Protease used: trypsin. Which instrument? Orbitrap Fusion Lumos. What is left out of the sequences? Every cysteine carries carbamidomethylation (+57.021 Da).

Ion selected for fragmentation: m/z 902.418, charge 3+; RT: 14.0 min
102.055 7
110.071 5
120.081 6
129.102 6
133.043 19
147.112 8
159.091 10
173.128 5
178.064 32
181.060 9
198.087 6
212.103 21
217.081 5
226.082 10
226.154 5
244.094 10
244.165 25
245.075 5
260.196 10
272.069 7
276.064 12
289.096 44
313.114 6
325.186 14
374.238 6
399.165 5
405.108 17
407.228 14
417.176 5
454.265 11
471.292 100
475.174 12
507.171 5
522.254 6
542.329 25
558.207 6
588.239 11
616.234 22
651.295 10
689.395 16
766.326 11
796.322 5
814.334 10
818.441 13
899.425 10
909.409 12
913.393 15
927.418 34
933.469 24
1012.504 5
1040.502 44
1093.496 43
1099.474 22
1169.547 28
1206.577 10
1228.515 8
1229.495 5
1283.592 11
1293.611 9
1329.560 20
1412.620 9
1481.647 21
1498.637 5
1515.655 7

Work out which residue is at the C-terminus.
K, lysine.

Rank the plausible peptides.
DTFDHPTLIENESICDEFAPNLK 99%

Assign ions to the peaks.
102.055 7 imm(E)
110.071 5 imm(H)
120.081 6 imm(F)
129.102 6 y1-H2O
133.043 19 imm(C(cam))
147.112 8 y1
159.091 10 ?
173.128 5 ?
178.064 32 ?
181.060 9 ?
198.087 6 ?
212.103 21 int. PN
217.081 5 b2
226.082 10 int. EN-H2O
226.154 5 ?
244.094 10 int. EN
244.165 25 ?
245.075 5 int. DE
260.196 10 y2
272.069 7 ?
276.064 12 int. CD
289.096 44 ?
313.114 6 ?
325.186 14 int. PNL
374.238 6 y3
399.165 5 ?
405.108 17 int. CDE
407.228 14 ?
417.176 5 ?
454.265 11 y4-NH3
471.292 100 y4
475.174 12 ?
507.171 5 ?
522.254 6 ?
542.329 25 y5
558.207 6 ?
588.239 11 a5
616.234 22 b5
651.295 10 ?
689.395 16 y6
766.326 11 ?
796.322 5 b7-H2O
814.334 10 b7
818.441 13 y7
899.425 10 a8
909.409 12 b8-H2O
913.393 15 ?
927.418 34 b8
933.469 24 y8
1012.504 5 a9
1040.502 44 b9
1093.496 43 y9
1099.474 22 ?
1169.547 28 b10
1206.577 10 y10
1228.515 8 ?
1229.495 5 ?
1283.592 11 b11
1293.611 9 y11
1329.560 20 ?
1412.620 9 b12
1481.647 21 b13-H2O
1498.637 5 ?
1515.655 7 ?

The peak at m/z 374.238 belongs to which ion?
Peak m/z 374.238 -> y3: the last 3 residues (NLK), charge 1+.

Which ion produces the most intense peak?
The m/z 471.292 peak is y4, meaning the last 4 residues (PNLK), charge 1+.

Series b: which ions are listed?
b2, b5, b7, b8, b9, b10, b11 and b12.